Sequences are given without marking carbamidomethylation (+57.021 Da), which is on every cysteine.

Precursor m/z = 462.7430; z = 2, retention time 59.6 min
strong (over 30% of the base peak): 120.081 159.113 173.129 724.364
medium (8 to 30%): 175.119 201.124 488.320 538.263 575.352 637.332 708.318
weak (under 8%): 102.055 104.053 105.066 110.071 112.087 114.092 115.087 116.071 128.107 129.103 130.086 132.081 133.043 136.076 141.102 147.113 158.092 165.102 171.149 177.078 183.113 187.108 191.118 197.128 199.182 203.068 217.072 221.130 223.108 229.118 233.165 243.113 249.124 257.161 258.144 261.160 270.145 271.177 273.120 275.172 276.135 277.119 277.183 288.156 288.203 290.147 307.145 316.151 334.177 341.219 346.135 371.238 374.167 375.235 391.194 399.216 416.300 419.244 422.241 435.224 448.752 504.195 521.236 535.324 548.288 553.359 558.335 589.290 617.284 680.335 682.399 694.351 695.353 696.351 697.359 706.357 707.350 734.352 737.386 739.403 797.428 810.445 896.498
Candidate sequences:
1) SISVFTDR | 0.99
PTMs: none; Formula: C40H65N11O14; Error: +0.2 ppm; Bond coverage: 6 of 7; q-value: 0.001; Measured neutral mass: 923.471 Da
Peak annotations: 112.087 [immonium R-NH3], 120.081 [immonium F], 158.092 [y1-NH3+], 159.113 [int SV-CO], 173.129 [a2+], 175.119 [y1+], 183.113 [b2-H2O+], 187.108 [int SV], 201.124 [b2+], 221.130 [int FT-CO], 249.124 [int FT], 270.145 [b3-H2O+], 273.120 [y2-NH3+], 288.156 [b3+], 290.147 [y2+], 334.177 [int SVF], 374.167 [y3-NH3+], 391.194 [y3+], 435.224 [int SVFT], 521.236 [y4-NH3+], 538.263 [y4+], 637.332 [y5+], 706.357 [y6-H2O+], 724.364 [y6+]
Probable co-eluting peptide: LFEVVDEHKLR/3 at m/z 462.26, with 261.160 [b2+], 288.203 [y2+], 416.300 [y3+], 553.359 [y4+], 682.399 [y5+], 797.428 [y6+], 896.498 [y7+]

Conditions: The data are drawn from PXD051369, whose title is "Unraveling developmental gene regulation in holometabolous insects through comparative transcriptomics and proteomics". The sample derives from Bombyx mori. Sample details: material: whole animal; time: pupa, day 3 post-pupation; stage: pupa. The protease here was trypsin. Fragmentation by HCD; spectra measured on Orbitrap Exploris 480.